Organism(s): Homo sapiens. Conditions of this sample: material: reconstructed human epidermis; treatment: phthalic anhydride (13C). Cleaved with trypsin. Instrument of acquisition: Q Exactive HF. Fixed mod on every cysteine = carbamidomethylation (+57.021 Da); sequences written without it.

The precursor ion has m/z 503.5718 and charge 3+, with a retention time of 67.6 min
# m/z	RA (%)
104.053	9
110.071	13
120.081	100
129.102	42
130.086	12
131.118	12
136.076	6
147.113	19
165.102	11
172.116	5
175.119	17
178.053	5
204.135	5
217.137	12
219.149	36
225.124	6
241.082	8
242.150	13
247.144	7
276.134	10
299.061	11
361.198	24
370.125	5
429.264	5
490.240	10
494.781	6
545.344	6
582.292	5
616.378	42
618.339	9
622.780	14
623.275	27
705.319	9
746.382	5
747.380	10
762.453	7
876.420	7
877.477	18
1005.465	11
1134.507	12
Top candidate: VFQEEEEKEWR
How sure: almost certain
Modified residues: none
Molecular formula: C67H97N17O23
Explained intensity: 51%
Order not fixed by the main ion series: none
Annotation: 175.119 -> y_1+, 361.198 -> y_2+, 490.240 -> y_3+, 618.339 -> y_4+, 747.380 -> y_5+, 876.420 -> y_6+, 1005.465 -> y_7+, 1134.507 -> y_8+, 705.319 -> y_10++, 247.144 -> b_2+, 622.780 -> y_9-H2O++, 623.275 -> y_9-NH3++, 219.149 -> a_2+, 276.134 -> FQ internal, 120.081 -> imm(F)